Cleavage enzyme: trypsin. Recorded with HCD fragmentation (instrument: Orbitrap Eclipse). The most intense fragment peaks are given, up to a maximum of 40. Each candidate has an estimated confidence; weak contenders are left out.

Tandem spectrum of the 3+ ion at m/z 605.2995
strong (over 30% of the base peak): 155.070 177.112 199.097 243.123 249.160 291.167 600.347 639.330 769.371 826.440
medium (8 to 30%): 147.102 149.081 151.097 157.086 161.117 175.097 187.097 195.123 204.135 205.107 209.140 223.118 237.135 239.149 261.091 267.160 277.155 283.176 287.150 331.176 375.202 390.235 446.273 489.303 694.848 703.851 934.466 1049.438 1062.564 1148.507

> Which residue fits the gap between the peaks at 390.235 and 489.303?
The spacing of 99.068 matches valine (V), whose residue mass is 99.068.

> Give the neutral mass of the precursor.
1812.877 Da [(m/z − 1.00728) × 3].

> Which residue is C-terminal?
Lysine, symbol K.

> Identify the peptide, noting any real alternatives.
YIMESGAKGC[+57.0215]EVVVSGK 0.99

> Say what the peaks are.
y2 204.135 | y3 291.167 | y4 390.235 | y5 489.303 | y9 934.466 | y10 1062.564 | y13++ 639.330 | y14++ 703.851 | y15++ 769.371 | b2 277.155 | y14-H2O++ 694.848 | a2 249.160

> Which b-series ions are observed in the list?
b2.

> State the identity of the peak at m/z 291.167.
The peak at m/z 291.167 is assigned to y3, which represents the last 3 residues (SGK), charge 1+.

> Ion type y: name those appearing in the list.
y2, y3, y4, y5, y9, y10, y13, y14 and y15.

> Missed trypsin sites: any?
Yes, 1; the enzyme did not cut after K8.